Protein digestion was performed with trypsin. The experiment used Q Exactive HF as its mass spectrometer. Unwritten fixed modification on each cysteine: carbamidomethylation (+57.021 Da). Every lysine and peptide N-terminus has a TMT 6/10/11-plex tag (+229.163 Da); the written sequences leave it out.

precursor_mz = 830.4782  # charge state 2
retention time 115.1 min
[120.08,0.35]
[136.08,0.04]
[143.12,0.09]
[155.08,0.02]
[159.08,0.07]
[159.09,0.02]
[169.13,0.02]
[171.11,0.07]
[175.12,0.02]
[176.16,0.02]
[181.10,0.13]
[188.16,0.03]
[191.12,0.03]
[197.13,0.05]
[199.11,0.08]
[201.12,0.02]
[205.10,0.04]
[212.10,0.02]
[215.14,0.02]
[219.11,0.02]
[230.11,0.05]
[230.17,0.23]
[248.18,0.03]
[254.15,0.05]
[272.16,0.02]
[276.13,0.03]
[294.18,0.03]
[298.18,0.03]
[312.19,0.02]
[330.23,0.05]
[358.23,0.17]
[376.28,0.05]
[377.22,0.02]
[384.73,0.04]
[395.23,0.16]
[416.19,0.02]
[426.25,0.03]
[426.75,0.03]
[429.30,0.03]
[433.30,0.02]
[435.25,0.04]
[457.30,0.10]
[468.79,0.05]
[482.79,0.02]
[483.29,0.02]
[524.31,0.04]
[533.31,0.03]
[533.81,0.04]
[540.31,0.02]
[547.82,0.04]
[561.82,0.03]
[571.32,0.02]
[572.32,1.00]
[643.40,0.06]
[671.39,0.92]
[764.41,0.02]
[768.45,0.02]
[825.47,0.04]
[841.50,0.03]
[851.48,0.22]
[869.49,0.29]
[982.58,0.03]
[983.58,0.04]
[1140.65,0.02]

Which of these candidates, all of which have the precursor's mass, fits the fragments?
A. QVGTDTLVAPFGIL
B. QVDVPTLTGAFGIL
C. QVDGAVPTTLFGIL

Answer: B (QVDVPTLTGAFGIL). The b and y ions that match come to 2 for A, 8 for B and 3 for C.

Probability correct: 0.99
Peak labels:
358.23 b1
457.30 b2
572.32 b3
671.39 b4
768.45 b5
869.49 b6
982.58 b7
1140.65 b9
851.48 b6-18
330.23 a1
429.30 a2
643.40 a4
841.50 a6
143.12 internal GI-28
159.08 internal TG
169.13 internal VP-28
171.11 internal GI
181.10 internal PT-18
191.12 internal AF-28
197.13 internal VP
199.11 internal PT
205.10 internal FG
212.10 internal TGA-18
215.14 internal TL
219.11 internal AF
230.11 internal TGA
254.15 internal LTG-18
272.16 internal LTG
276.13 internal GAF
294.18 internal PTL-18
298.18 internal VPT
312.19 internal PTL
120.08 F immonium
230.17 whole tag
983.58 b7 13C